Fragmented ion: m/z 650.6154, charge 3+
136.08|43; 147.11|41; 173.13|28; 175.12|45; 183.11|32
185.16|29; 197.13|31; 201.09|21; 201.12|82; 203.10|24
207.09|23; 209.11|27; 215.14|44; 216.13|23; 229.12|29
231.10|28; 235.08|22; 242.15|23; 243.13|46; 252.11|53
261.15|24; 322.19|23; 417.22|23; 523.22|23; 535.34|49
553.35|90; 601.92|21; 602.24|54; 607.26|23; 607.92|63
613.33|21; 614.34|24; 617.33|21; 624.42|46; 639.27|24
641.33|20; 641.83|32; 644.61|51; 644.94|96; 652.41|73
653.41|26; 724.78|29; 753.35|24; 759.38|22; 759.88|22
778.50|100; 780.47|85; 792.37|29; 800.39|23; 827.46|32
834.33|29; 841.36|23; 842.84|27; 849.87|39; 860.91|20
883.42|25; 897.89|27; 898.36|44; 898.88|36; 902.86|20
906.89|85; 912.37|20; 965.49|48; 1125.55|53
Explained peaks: nothing assigned
Rank 1: unidentified
Measured neutral mass: 1948.824 Da

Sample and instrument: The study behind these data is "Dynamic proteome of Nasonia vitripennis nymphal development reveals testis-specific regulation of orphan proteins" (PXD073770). This sample is of Nasonia vitripennis origin. Enzyme: trypsin. For these measurements the instrument was Q Exactive HF.